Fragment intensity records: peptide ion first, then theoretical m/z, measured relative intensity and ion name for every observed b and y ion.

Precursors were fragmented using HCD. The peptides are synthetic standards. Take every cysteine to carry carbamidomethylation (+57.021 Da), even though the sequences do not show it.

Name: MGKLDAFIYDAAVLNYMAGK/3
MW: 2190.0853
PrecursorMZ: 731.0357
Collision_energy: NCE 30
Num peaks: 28
136.075 54 Imm-Y
147.113 6 y1
204.134 15 y2
275.171 35 y3
382.194 5 b7^2
406.212 21 y4
430.248 5 b4
438.736 5 b8^2
448.239 4 y8^2
520.268 5 b9^2
545.275 10 b5
569.275 25 y5
577.781 23 b10^2
613.300 9 b11^2
616.312 15 b6
683.318 48 y6
763.381 66 b7
796.402 100 y7
876.465 48 b8
895.471 55 y8
966.508 39 y9
1037.545 16 y10
1152.572 18 y11
1154.555 15 b10
1225.592 5 b11
1296.629 17 b12
1315.635 8 y12
1395.698 7 b13

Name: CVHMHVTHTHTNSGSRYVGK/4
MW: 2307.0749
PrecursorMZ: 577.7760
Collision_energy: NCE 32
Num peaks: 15
147.113 52 y1
260.106 37 b2
397.165 41 b3
433.194 37 b7^2
481.908 54 y13^3
594.299 74 y16^3
603.305 55 y11^2
637.980 61 y17^3
653.829 36 y12^2
665.265 76 b5
683.666 63 y18^3
721.330 59 b19^3
722.358 100 y13^2
764.333 27 b6
772.882 31 y14^2

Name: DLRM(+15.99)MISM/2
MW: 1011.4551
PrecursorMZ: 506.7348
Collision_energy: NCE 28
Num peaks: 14
150.058 65 y1
229.118 2 b2
237.090 100 y2
266.631 8 b4^2
332.151 7 b5^2
350.174 1 y3
385.219 5 b3
388.693 1 b6^2
432.209 13 b7^2
532.255 13 b4
663.295 63 b5
776.379 68 b6
784.351 4 y6
863.411 25 b7

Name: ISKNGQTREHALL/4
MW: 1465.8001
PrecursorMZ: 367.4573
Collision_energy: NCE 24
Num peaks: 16
132.102 38 y1
201.123 3 b2
245.186 16 y2
323.182 1 y8^3
384.535 42 b10^3
408.214 45 b11^3
420.240 2 y7^2
422.902 7 y11^3
445.909 9 b12^3
451.913 100 y12^3
484.270 2 y8^2
507.770 3 b9^2
512.780 5 y9^2
569.802 32 y10^2
576.299 73 b10^2
611.818 85 b11^2

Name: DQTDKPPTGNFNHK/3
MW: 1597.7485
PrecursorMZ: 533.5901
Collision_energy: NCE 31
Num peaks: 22
147.113 9 y1
244.093 53 b2
284.172 7 y2
330.167 2 y5^2
343.161 2 b6^2
345.140 3 b3
358.677 5 y6^2
398.215 5 y3
457.728 10 y8^2
506.254 100 y9^2
545.283 7 y4
570.301 30 y10^2
588.262 2 b5
627.815 20 y11^2
659.326 4 y5
678.339 88 y12^2
685.315 2 b6
716.347 26 y6
817.395 12 y7
883.416 6 b8
914.448 24 y8
1011.501 69 y9

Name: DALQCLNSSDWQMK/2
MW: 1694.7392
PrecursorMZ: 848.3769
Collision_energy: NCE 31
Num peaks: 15
147.113 34 y1
187.071 52 b2
278.153 27 y2
300.155 48 b3
406.212 12 y3
428.214 12 b4
441.195 8 y7^2
588.245 13 b5
592.291 51 y4
707.318 13 y5
794.350 34 y6
881.382 56 y7
995.425 100 y8
1108.509 42 y9
1268.540 81 y10

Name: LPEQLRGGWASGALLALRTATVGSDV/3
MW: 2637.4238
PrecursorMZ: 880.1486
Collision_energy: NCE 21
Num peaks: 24
118.086 1 y1
233.113 13 y2
320.145 3 y3
377.167 34 y4
476.235 12 y5
577.283 14 y6
648.320 3 y7
662.344 6 b13^2
718.886 12 b14^2
775.428 17 b15^2
810.946 14 b16^2
867.489 6 b17^2
905.469 4 y9
945.539 15 b18^2
996.063 6 b19^2
1018.553 7 y10
1031.581 43 b20^2
1082.105 27 b21^2
1089.590 9 y11
1131.640 100 b22^2
1160.150 12 b23^2
1202.674 5 y12
1203.666 15 b24^2
1261.180 5 b25^2

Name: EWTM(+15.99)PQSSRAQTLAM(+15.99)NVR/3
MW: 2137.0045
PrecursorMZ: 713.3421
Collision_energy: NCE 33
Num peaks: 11
175.119 6 y1
316.129 5 b2
417.177 3 b3
606.303 2 y5
631.835 2 y11^2
675.351 13 y12^2
739.381 5 y13^2
787.907 100 y14^2
820.435 5 y7
861.425 9 y15^2
911.949 14 y16^2

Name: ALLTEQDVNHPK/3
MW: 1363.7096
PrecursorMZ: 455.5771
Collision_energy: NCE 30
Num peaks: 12
147.113 39 y1
185.128 47 b2
244.166 100 y2
419.214 9 y7^2
483.736 8 y8^2
495.267 18 y4
534.259 43 y9^2
590.801 31 y10^2
594.336 19 y5
709.363 33 y6
837.421 30 y7
966.464 26 y8

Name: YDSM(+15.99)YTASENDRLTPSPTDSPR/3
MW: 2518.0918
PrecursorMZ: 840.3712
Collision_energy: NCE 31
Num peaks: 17
175.119 13 y1
279.098 21 b2
359.204 36 y3
366.130 15 b3
474.231 13 y4
513.165 9 b4
613.828 10 y11^2
672.331 12 y6
728.363 11 y13^2
792.884 18 y14^2
836.400 30 y15^2
856.416 30 y8
871.919 58 y16^2
922.443 100 y17^2
1003.974 82 y18^2
1121.008 12 y20^2
1178.521 10 y21^2

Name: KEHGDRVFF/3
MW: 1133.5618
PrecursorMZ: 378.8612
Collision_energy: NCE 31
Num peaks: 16
166.086 100 y1
198.106 5 b3^2
258.145 3 b2
313.155 11 y2
362.180 35 b6^2
395.204 5 b3
411.714 7 b7^2
439.219 14 y7^2
485.249 4 b8^2
503.741 2 y8^2
567.252 9 b5
568.324 12 y4
683.351 9 y5
723.353 3 b6
740.373 44 y6
822.422 2 b7

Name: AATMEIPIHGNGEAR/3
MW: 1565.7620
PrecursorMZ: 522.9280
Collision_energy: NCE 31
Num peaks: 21
143.081 16 b2
175.119 5 y1
244.129 13 b3
246.156 13 y2
370.675 37 y7^2
427.217 3 y8^2
432.220 6 y4
475.744 100 y9^2
532.286 31 y10^2
546.263 4 y5
596.807 26 y11^2
603.284 31 y6
662.327 23 y12^2
712.851 13 y13^2
740.343 22 y7
748.370 2 y14^2
853.427 5 y8
950.480 47 y9
1063.564 2 y10
1192.578 1 b12
1192.607 1 y11

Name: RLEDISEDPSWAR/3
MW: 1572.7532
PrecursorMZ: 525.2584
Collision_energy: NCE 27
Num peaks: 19
175.119 3 y1
246.156 6 y2
270.192 1 b2
308.664 55 y5^2
314.177 1 b5^2
357.693 7 b6^2
366.177 8 y6^2
399.235 3 b3
432.235 11 y3
514.262 51 b4
519.267 26 y4
616.320 100 y5
627.346 61 b5
714.378 27 b6
731.347 27 y6
843.421 17 b7
860.390 11 y7
947.422 8 y8
958.448 33 b8